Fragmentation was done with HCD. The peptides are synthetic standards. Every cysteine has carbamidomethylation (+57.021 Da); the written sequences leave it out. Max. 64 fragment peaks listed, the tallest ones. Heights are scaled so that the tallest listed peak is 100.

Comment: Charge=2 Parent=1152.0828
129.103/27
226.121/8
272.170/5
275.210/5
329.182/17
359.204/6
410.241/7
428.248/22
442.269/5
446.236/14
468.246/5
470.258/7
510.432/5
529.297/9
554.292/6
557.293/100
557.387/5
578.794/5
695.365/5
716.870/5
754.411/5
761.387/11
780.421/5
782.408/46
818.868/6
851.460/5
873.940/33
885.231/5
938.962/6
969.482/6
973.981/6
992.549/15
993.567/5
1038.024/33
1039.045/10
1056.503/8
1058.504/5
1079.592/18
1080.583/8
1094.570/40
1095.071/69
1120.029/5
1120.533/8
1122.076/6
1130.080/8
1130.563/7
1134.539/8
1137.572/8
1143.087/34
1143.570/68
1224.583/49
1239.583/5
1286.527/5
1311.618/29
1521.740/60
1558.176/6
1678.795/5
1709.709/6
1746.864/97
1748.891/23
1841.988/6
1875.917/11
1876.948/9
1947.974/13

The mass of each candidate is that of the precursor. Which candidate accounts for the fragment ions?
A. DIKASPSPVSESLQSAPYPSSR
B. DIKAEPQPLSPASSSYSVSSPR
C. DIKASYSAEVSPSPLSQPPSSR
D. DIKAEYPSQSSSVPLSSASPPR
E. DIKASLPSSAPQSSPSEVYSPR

B, which is DIKAEPQPLSPASSSYSVSSPR. Per candidate, the matched b and y ions number 6 for A, 20 for B, 6 for C, 9 for D and 7 for E.

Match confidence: very strong, 99%
Peak assignments: 557.293 b5 | 1746.864 y17 | 1095.071 y21^2+ M+1 | 1143.570 p-17^2+ | 1521.740 y15 | 1224.583 y12 | 782.408 b7 | 1094.570 y21^2+ | 1143.087 p-18^2+ | 873.940 y17^2+ | 1038.024 y20^2+ | 1311.618 y13 | 428.248 b4 | 1079.592 b10 | 329.182 int(KAE) | 992.549 b9 | 446.236 y4 | 1875.917 y18 | 761.387 y15^2+ | 529.297 a5 | 1056.503 y10 | 226.121 int(PQ) | 410.241 b4-18 | 969.482 y9 | 973.981 y19^2+ | 359.204 y3 | 442.269 int(IKAE) | 272.170 y2 | 754.411 a7